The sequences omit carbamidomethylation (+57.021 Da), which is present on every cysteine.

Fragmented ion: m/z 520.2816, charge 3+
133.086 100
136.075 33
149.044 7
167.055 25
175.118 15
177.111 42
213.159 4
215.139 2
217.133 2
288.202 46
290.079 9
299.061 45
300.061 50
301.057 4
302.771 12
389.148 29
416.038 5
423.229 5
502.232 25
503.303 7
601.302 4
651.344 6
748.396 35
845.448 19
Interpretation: CEVLVIPPFTDIR
Certainty: confident, 99%
PTMs: only the fixed ones | Precursor error: +0.3 ppm | Matched intensity: 36% | Bonds covered: 9 of 12 | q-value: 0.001 | Observed mass: 1557.823 Da
Labelled peaks: y1 at 175.118, y2 at 288.202, y5 at 651.344, y6 at 748.396, y7 at 845.448, y7 2+ at 423.229, b2 at 290.079, b3 at 389.148, b4 at 502.232, b5 at 601.302

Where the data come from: Experimental condition: organism: Homo sapiens (ancient); material: dental calculus; extract: demineralized, SP3 protein extraction. Protease: trypsin. What were the spectra measured on? Q Exactive.